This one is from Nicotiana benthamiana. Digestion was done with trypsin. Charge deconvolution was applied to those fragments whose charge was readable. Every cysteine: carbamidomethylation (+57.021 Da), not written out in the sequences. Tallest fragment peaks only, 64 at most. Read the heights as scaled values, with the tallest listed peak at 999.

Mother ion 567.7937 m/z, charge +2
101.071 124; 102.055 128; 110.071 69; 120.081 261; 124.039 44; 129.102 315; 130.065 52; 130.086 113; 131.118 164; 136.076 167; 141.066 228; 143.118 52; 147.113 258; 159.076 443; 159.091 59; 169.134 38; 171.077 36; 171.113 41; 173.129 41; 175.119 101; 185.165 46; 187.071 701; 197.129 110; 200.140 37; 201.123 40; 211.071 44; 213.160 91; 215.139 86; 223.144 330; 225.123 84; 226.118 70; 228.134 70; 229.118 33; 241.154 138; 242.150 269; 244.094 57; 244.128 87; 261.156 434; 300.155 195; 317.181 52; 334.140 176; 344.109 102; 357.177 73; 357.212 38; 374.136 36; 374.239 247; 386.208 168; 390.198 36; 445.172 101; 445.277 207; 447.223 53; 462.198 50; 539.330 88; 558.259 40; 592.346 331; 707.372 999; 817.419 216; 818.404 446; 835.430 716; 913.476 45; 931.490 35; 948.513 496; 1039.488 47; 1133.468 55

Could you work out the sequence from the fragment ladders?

At charge 2+, a precursor m/z of 567.7937 gives a neutral mass of 1133.573 Da.

y series, C-terminal residue first, counted from water plus a proton (19.018):
y1 147.113: +128.095 = K
y2 261.156: +114.043 = N
y3 374.239: +113.083 = L/I
y4 445.277: +71.038 = A
y5 592.346: +147.069 = F
y6 707.372: +115.026 = D
y7 835.430: +128.058 = Q
y8 948.513: +113.083 = L/I
MH+ minus the last y ion: 186.07 = maybe W, or A + D, or E + G; order not shown

Start at 1.007 (a proton) and follow the b series from the N-terminus:
b ion 187.071: +186.064 = maybe W, or A + D, or E + G; order not shown
b ion 300.155: +113.084 = L/I

Combined: [gap 186.064]LQDFALNK. These steps give only the mass of each gap. Any L could be I.

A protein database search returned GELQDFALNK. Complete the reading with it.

GE weighs 186.064, for the gap of 186.064.
The peptide's calculated mass is 1133.572 Da.

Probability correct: 99%
Peak annotations: imm. Q at 101.07, imm. E at 102.06, imm. F at 120.08, y1-H2O at 129.10, y1-NH3 at 130.09, y1 at 147.11, a2 at 159.08, b2 at 187.07, int(LN-CO) at 200.14, int(LN) at 228.13, int(LQ) at 242.15, int(QD) at 244.09, y2-NH3 at 244.13, y2 at 261.16, b3 at 300.16, int(DFA) at 334.14, int(LQD) at 357.18, y3-NH3 at 357.21, y3 at 374.24, y4 at 445.28, int(DFAL) at 447.22, int(QDFA) at 462.20, y5 at 592.35, y6 at 707.37, y7-H2O at 817.42, y7-NH3 at 818.40, y7 at 835.43, y8-NH3 at 931.49, y8 at 948.51